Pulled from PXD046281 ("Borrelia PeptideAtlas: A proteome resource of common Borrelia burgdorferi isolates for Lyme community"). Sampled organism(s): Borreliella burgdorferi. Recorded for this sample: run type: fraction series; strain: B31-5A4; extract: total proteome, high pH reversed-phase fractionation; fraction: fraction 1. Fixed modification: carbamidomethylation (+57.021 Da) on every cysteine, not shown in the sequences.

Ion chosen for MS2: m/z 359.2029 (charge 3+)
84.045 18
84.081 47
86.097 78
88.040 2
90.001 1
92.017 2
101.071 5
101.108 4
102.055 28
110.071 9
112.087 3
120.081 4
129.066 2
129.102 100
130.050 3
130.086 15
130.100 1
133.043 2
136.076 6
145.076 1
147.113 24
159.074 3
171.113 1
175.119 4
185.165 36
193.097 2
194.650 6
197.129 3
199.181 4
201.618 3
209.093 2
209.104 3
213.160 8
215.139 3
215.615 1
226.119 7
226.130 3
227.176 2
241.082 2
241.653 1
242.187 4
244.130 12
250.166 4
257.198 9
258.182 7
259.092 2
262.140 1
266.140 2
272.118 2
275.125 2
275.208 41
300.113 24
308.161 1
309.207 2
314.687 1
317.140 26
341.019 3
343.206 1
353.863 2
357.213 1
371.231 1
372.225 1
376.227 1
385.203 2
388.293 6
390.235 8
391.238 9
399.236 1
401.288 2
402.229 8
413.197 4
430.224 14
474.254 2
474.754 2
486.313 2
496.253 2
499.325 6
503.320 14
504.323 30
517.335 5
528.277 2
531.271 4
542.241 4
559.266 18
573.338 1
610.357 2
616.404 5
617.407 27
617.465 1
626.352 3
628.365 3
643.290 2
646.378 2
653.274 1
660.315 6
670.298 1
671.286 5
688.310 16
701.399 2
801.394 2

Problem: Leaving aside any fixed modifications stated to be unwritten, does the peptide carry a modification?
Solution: No, none to report.

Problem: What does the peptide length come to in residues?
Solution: 8 residues.

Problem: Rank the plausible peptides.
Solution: CRLEEIKK [0.99]

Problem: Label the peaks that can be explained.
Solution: E-H2O immonium at 84.045; K-NH3 immonium at 84.081; L/I immonium at 86.097; K immonium at 101.108; E immonium at 102.055; R-NH3 immonium at 112.087; y1-H2O at 129.102; y1-NH3 at 130.086; a1 at 133.043; y1 at 147.113; b2++ at 159.074; y3++ at 194.650; b3++ at 215.615; y4-H2O++ at 250.166; y2-H2O at 257.198; y2-NH3 at 258.182; y2 at 275.208; b2-NH3 at 300.113; y5-H2O++ at 314.687; b2 at 317.140; y6-H2O++ at 371.231; y3 at 388.293; RLE internal at 399.236; a3 at 402.229; b3-NH3 at 413.197; b3 at 430.224; y4-H2O at 499.325; y4 at 517.335; RLEE internal at 528.277; a4 at 531.271; b4-NH3 at 542.241; b4 at 559.266; y5-H2O at 628.365; y5 at 646.378; a5 at 660.315; b5-H2O at 670.298; b5-NH3 at 671.286; b5 at 688.310; b6 at 801.394

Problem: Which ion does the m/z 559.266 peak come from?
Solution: m/z 559.266 is assigned as b4, that is, the first 4 residues (CRLE), charge 1+.

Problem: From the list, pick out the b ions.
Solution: b2, b3, b4, b5 and b6.

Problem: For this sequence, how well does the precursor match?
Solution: Theoretical m/z 359.2025; mass error +1.2 ppm.

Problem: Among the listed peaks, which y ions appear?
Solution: y1, y2, y3, y4 and y5.